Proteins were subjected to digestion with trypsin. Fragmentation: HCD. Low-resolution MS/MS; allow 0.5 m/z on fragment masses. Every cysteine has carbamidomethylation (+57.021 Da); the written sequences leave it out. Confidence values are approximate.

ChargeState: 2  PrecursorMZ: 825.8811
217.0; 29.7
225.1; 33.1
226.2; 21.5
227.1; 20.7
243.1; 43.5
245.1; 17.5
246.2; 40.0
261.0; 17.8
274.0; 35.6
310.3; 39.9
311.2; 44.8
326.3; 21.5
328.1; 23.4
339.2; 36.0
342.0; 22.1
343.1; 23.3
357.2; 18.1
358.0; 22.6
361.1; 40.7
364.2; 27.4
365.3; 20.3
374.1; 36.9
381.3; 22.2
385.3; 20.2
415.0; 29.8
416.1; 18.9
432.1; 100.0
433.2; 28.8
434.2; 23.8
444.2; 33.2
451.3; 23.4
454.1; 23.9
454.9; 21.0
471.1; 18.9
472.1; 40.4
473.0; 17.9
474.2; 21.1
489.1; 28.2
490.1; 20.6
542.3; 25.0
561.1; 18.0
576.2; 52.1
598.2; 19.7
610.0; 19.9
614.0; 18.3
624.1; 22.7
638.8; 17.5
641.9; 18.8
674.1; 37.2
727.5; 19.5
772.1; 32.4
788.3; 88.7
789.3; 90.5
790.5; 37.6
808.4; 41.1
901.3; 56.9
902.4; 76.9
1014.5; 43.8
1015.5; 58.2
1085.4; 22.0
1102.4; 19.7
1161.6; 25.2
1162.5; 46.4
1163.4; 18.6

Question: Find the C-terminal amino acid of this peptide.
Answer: Arginine, symbol R.

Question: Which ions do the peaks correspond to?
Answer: 432.1: y_3 +PCR; 674.1: y_5 +NQ; 788.3: y_6 +N; 901.3: y_7 +I; 451.3: y_7++; 1014.5: y_8 +L; 1161.6: y_9 +F; 274.0: b_3 +SGE; 361.1: b_4 +S; 490.1: b_5 +E; 343.1: b_4-H2O; 472.1: b_5-H2O; 433.2: y_3 iso1

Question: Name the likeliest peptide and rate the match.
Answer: SGESEFLINNQPCR
Match confidence: 99%
Not ruled out: none close

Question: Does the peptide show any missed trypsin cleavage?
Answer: Missed cleavages: none.

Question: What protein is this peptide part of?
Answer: Chromosome partition protein Smc (smc, P51834), residues 107 to 120.

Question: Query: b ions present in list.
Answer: b3, b4 and b5.

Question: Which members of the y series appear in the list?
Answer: y3, y5, y6, y7, y8 and y9.